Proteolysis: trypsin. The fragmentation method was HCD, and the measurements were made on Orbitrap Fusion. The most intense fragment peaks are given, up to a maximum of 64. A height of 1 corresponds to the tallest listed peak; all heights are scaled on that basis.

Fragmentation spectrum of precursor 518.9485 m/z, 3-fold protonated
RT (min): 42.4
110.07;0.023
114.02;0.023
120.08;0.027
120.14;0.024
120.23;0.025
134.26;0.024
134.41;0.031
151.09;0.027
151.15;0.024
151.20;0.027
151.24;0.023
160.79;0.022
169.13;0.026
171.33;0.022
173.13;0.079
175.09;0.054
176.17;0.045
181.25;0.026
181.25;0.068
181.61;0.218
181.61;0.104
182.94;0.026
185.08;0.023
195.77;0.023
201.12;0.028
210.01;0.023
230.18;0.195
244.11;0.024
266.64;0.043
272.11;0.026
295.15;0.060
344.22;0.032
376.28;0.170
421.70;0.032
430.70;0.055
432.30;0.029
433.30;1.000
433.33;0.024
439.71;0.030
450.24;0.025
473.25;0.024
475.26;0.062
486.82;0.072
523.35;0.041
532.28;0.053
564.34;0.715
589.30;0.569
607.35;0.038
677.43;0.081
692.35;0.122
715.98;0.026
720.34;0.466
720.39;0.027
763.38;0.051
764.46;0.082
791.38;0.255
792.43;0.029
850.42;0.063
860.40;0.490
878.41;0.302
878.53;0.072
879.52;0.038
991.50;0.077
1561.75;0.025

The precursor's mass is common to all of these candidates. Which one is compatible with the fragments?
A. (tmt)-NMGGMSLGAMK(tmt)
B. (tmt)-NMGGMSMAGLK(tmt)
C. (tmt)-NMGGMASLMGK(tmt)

Result: C, (tmt)-NMGGMASLMGK(tmt).

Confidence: 99%
Peak annotations:
344.22,b1
376.28,y1
433.30,y2
475.26,b2
532.28,b3
564.34,y3
589.30,b4
677.43,y4
692.35,a5
720.34,b5
763.38,a6
764.46,y5
791.38,b6
850.42,a7
860.40,b7-H2O
878.41,b7
991.50,b8